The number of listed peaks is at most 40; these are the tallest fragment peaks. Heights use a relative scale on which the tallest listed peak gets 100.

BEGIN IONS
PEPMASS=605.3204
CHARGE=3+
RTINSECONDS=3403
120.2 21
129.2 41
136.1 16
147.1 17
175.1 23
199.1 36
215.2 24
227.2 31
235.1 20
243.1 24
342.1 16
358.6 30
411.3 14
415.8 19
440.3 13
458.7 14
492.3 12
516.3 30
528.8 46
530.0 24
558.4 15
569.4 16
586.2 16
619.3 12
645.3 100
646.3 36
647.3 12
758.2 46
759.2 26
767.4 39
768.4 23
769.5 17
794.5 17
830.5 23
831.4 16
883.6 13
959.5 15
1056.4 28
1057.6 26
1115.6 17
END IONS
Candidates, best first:
1. RIEMDIPEDAKDLIR (0.99)
Mods: none | Precursor error: -0.6 ppm | Intensity explained: 46% | Bonds covered: 7 of 14 | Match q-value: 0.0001 | Measured neutral mass: 1812.939 Da | Order not shown by the fragments: R1-D5, D9-A10, D12-I14
Ions assigned: 175.1 = y1; 516.3 = y4; 830.5 = y7; 415.8 = y7++; 959.5 = y8; 1056.4 = y9; 528.8 = y9++; 645.3 = b5; 758.2 = b6; 586.2 = b10++; 129.2 = a1; 646.3 = b5 isotope; 759.2 = b6 isotope

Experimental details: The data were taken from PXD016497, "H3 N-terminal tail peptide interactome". Organism(s): Xenopus laevis. Experimental condition: material: egg extract; extract: biotinylated H3.3 N-terminal tail peptide pull-down, streptavidin beads. The proteins had been digested by trypsin. Spectra were recorded on Orbitrap Fusion using HCD fragmentation. Fragments were measured at unit resolution, so match them within 0.5 m/z.